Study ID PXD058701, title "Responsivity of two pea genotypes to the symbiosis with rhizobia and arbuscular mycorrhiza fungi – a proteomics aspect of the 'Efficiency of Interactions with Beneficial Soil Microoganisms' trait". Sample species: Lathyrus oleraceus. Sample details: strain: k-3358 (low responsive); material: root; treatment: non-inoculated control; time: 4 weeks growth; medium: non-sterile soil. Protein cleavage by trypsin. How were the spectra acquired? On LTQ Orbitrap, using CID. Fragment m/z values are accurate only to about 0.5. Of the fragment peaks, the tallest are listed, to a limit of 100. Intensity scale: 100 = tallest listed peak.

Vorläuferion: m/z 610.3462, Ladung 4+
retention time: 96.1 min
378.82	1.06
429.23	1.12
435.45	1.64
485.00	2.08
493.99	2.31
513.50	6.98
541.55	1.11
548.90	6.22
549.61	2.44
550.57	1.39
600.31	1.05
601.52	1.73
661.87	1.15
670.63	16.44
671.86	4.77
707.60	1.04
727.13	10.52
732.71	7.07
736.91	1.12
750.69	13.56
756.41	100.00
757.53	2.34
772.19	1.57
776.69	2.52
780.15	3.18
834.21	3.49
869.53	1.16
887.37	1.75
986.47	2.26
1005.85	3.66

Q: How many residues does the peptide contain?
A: 24 amino acid residues.

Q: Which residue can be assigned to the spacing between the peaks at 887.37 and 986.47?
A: gap=99.10; residue=valine (V); residue mass=99.07

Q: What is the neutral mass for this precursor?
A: The calculation (m/z − 1.00728) × 4 returns 2437.356 Da.

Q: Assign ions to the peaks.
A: {"b5": 429.23, "b10++": 493.99, "y10++": 513.50, "y11++": 548.90, "y13++ or y19+++": 670.63, "y14++ or b15-H2O++": 727.13, "y21+++": 732.71, "y7": 756.41, "y7 iso1": 757.53, "y16++": 834.21, "b9": 887.37, "b10": 986.47, "y19++": 1005.85}

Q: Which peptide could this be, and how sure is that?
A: TAAGKPFVDVLNEAGVLPGIKVDK
Est. probability: 0.99

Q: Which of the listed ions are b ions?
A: b5, b9 and b10.